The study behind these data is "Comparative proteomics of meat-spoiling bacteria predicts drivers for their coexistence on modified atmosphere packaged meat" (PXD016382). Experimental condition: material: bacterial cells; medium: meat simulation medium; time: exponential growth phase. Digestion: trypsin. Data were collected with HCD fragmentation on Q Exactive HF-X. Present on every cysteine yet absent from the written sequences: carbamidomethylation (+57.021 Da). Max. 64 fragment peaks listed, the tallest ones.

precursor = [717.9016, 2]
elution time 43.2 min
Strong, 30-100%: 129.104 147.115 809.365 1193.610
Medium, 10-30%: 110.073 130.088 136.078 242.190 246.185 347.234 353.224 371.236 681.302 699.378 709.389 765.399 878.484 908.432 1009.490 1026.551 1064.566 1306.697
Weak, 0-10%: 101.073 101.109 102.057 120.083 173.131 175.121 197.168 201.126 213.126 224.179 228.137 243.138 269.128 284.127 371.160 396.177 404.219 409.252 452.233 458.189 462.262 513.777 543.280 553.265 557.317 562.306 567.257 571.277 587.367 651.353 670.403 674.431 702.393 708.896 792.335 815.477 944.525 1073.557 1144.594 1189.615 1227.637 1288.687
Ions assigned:
147.115: y(1) +K
246.185: y(2) +V
409.252: y(3) +Y
651.353: y(5) +NQ
765.399: y(6) +N
878.484: y(7) +I
1064.566: y(8) +W
1193.610: y(9) +E
1306.697: y(10) +L
242.190: b(2) +KL
371.236: b(3) +E
557.317: b(4) +W
670.403: b(5) +I
1026.551: b(8) +NNQ
513.777: b(8)++
1189.615: b(9) +Y
1288.687: b(10) +V
129.104: y(1)-H2O
130.088: y(1)-NH3
224.179: b(2)-H2O
353.224: b(3)-H2O
101.109: a(1)
708.896: prec-H2O++
709.389: prec-NH3++
228.137: int IN
243.138: int LE
101.073: imm(Q)
102.057: imm(E)
136.078: imm(Y)
Plausible peptides:
1. KLEWINNQYVK 99%
Monoisotopic mass: 1433.7667 Da | Matched intensity: 60% | Bonds covered: 9 of 10 | Observed mass: 1433.789 Da
Probably mixed in: KPYVVNIEEATVQNDNYR, 3+, precursor 718.04. Ions: y(1) 175.121, y(3) 452.233, y(4) 567.257, b(5) 587.367, y(5) 681.302, y(6) 809.365, y(7) 908.432